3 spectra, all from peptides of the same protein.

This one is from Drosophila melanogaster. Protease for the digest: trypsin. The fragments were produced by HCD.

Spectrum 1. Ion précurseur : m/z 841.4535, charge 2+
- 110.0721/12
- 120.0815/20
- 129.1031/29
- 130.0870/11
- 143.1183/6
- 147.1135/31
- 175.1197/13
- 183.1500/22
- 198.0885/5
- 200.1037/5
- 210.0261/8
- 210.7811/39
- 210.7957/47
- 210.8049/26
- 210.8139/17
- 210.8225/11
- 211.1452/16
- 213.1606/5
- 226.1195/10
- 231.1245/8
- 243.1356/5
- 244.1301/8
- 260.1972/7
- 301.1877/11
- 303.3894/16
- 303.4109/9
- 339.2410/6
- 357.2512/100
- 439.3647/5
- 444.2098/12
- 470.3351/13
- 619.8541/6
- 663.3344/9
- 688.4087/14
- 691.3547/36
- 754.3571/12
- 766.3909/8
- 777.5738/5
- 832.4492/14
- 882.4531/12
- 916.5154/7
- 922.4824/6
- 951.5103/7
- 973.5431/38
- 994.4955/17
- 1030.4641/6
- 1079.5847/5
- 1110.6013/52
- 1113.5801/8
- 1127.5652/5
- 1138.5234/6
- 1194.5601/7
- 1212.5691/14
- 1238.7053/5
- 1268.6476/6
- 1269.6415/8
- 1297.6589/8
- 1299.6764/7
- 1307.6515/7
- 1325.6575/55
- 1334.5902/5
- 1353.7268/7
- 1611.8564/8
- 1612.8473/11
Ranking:
  ASGLDKHGLDSMLPIK (99%)
Interpreted peaks: 110.0721 H immonium, 129.1031 y1-H2O, 130.0870 y1-NH3, 147.1135 y1, 183.1500 int. LP-CO, 198.0885 b3-H2O, 211.1452 int. LP, 244.1301 int. DK, 260.1972 y2, 339.2410 y3-H2O, 357.2512 y3, 444.2098 b5, 470.3351 y4, 619.8541 y11^2, 663.3344 b13^2, 688.4087 y6, 691.3547 b7-H2O, 766.3909 b8, 832.4492 precursor-H2O^2, 916.5154 y8, 973.5431 y9, 994.4955 b10, 1110.6013 y10, 1194.5601 b12-H2O, 1212.5691 b12, 1238.7053 y11, 1297.6589 a13, 1307.6515 b13-H2O, 1325.6575 b13, 1353.7268 y12

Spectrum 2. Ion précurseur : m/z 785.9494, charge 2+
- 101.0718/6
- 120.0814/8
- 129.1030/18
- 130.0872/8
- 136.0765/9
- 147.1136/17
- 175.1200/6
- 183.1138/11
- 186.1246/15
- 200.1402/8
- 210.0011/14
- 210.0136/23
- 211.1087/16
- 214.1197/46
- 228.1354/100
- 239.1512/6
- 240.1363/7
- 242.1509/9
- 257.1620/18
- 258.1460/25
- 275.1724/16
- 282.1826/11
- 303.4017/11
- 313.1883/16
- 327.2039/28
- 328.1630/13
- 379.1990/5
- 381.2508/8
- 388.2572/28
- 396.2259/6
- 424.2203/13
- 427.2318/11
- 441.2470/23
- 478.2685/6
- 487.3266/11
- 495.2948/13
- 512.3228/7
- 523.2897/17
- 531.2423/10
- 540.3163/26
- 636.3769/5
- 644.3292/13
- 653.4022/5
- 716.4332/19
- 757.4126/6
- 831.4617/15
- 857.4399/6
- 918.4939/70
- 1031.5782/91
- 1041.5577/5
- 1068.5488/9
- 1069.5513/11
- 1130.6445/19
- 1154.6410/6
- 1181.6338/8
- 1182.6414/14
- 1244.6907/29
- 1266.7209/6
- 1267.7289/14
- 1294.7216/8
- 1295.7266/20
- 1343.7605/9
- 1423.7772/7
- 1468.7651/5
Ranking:
  LNVNVISDTQVLQK (99%)
Interpreted peaks: 101.0718 Q immonium, 129.1030 y1-H2O, 130.0872 y1-NH3, 147.1136 y1, 186.1246 int. NV-CO, 200.1402 a2, 211.1087 b2-NH3, 214.1197 int. NV, 228.1354 b2, 242.1509 int. LQ, 257.1620 y2-H2O, 258.1460 y2-NH3, 275.1724 y2, 313.1883 int. VNV, 327.2039 b3, 328.1630 int. NVN, 388.2572 y3, 424.2203 b4-NH3, 427.2318 int. NVNV, 441.2470 b4, 487.3266 y4, 512.3228 a5, 523.2897 b5-NH3, 540.3163 b5, 636.3769 b6-NH3, 653.4022 b6, 716.4332 y6, 831.4617 y7, 918.4939 y8, 1031.5782 y9, 1130.6445 y10, 1244.6907 y11, 1343.7605 y12

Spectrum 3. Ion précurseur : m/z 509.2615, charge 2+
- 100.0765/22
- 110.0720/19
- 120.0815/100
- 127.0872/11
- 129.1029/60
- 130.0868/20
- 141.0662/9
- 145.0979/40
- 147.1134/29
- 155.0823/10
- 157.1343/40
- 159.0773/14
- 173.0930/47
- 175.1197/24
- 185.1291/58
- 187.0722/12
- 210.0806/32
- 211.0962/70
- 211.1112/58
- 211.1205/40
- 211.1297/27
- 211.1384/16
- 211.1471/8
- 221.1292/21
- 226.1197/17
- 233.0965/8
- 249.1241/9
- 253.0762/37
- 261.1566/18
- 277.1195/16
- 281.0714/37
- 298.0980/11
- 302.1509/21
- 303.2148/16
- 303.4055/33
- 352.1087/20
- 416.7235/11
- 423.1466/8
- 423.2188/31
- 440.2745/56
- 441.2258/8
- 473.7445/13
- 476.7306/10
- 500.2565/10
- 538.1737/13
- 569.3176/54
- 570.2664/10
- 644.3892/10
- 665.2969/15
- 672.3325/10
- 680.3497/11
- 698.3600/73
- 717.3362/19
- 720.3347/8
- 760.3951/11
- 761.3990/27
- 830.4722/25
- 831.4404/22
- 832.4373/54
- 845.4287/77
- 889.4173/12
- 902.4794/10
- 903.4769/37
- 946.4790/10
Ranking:
  ATFEEHRK (99%)
Interpreted peaks: 110.0720 H immonium, 120.0815 F immonium, 129.1029 y1-H2O, 130.0868 y1-NH3, 145.0979 a2, 147.1134 y1, 155.0823 b2-H2O, 173.0930 b2, 302.1509 b3-H2O, 303.2148 y2, 423.2188 y6^2, 440.2745 y3, 473.7445 y7^2, 500.2565 precursor-H2O^2, 569.3176 y4, 680.3497 y5-H2O, 698.3600 y5, 845.4287 y6, 946.4790 y7

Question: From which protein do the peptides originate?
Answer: Dipeptidase B, isoform A (Dip-B, Q9VFQ9).

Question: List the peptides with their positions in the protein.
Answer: ATFEEHRK (39-46), LNVNVISDTQVLQK (201-214), ASGLDKHGLDSMLPIK (461-476).

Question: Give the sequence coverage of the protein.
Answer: The peptides cover 38 of the 508 residues, i.e. 7%.